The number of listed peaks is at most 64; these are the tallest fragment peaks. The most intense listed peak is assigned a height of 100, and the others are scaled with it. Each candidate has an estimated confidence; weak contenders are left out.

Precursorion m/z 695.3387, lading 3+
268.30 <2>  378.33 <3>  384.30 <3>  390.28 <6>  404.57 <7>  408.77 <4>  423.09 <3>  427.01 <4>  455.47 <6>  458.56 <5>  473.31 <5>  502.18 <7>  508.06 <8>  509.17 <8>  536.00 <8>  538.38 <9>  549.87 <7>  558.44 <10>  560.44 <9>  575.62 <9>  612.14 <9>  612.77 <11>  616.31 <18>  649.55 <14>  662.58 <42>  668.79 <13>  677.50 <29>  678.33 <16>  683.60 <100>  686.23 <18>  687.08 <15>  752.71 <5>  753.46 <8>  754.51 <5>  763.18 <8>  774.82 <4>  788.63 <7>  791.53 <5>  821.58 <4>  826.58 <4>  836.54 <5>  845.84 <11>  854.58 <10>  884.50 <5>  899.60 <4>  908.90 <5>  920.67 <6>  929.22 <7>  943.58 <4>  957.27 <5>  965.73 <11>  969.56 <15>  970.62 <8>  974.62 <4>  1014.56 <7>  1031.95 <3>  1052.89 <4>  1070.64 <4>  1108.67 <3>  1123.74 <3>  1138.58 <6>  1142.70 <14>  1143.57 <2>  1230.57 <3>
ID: VQAQHDYTATDTDELQLK(+8.01) - very strong
Modified residues: a heavy SILAC label on K18
Molecular formula: C82[13C]6H138N22[15N]2O34
Calculated monoisotopic mass: 2082.9949 Da
Precursor error: -0.3 ppm
Share of listed intensity explained: 31%
Bonds covered: 10 of 17
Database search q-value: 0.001
Species: Mus musculus
Observed mass: 2082.994 Da
Stretches of unproven order: A3-T8, D13-E14, L15-Q16
What each peak is: [(268.30, "y2"), (378.33, "y3-H2O"), (508.06, "b9++"), (509.17, "y4"), (536.00, "y9++"), (558.44, "b10++"), (612.77, "y11-H2O++"), (662.58, "y17+++"), (753.46, "y6"), (754.51, "y6 13C"), (788.63, "b14++"), (854.58, "y7"), (908.90, "b16++"), (929.22, "y16++"), (943.58, "b8"), (965.73, "b17++"), (969.56, "y8"), (970.62, "y8 13C"), (1014.56, "b9"), (1070.64, "y9"), (1230.57, "b11")]

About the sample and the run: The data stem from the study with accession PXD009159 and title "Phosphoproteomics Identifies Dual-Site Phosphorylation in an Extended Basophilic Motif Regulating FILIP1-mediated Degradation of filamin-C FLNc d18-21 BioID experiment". Organism of origin: Mus musculus. Sample details: strain: C2; material: myotubes; treatment: electrical pulse stimulation 4 h; time: differentiation day 4; extract: streptavidin pull-down of biotinylated proteins; mixed conditions: BirA* control, BirA*-FLNc d18-21 with biotin, BirA*-FLNc d18-21 without biotin. The protease used was trypsin. Spectra were acquired on LTQ Orbitrap Elite. MS2 resolution: low (0.5 m/z tolerance).